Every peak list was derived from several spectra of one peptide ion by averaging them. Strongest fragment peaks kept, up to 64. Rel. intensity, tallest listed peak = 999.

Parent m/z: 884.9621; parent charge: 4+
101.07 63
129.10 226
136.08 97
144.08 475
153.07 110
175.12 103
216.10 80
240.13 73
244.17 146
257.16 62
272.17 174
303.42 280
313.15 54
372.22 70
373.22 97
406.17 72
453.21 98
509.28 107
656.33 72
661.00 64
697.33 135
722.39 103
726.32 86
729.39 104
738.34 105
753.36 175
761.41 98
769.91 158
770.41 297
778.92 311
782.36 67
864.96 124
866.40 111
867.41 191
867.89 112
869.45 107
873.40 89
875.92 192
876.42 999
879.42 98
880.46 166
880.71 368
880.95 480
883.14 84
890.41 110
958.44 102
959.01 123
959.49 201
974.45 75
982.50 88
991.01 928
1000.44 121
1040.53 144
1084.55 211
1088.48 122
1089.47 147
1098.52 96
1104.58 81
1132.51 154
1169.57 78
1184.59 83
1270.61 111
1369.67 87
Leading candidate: QSATGTKTDTPIQKVPQSISVVTAEEM(ox)ALHQPK
Chance of being right: 90%
Alternative assignments: none
Matched intensity: 50%
Cleavages seen: 12 of 32
Protein: Ferrichrome outer membrane transporter/phage receptor (fhuA, P06971)
Position in protein: 65-97
Taxon: Escherichia coli
Residues the ladder does not order: Q1-S2, A3-D9, T10-Q13, P16-V21, E25-L29, P32-K33
Explained peaks:
101.07 63 a1+
129.10 226 y1-H2O+
136.08 97 ?
144.08 475 ?
153.07 110 ?
175.12 103 ?
216.10 80 b2+
240.13 73 ?
244.17 146 y2+
257.16 62 internal QK
272.17 174 ?
303.42 280 ?
313.15 54 internal PQS
372.22 70 y3+
373.22 97 ?
406.17 72 ?
453.21 98 ?
509.28 107 y4+
656.33 72 b7-H2O+
661.00 64 y18+++
697.33 135 ?
722.39 103 ?
726.32 86 ?
729.39 104 b14++
738.34 105 ?
753.36 175 ?
761.41 98 ?
769.91 158 b15-H2O++
770.41 297 b15-NH3++
778.92 311 b15++
782.36 67 ?
864.96 124 ?
866.40 111 ?
867.41 191 ?
867.89 112 ?
869.45 107 y16-H2O++
873.40 89 b9-NH3+
875.92 192 ?
876.42 999 ?
879.42 98 ?
880.46 166 precursor-H2O++++
880.71 368 precursor-NH3++++
880.95 480 precursor-NH3++++ isotope
883.14 84 y24+++
890.41 110 b9+
958.44 102 ?
959.01 123 y18-CH4SO++
959.49 201 y18-CH4SO++ isotope
974.45 75 b10-NH3+
982.50 88 ?
991.01 928 y18++
1000.44 121 ?
1040.53 144 y19++
1084.55 211 ?
1088.48 122 ?
1089.47 147 ?
1098.52 96 y9+
1104.58 81 y20++
1132.51 154 ?
1169.57 78 y10+
1184.59 83 b12-NH3+
1270.61 111 y11+
1369.67 87 y12+

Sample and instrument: organism=Escherichia coli. Fragmented by HCD.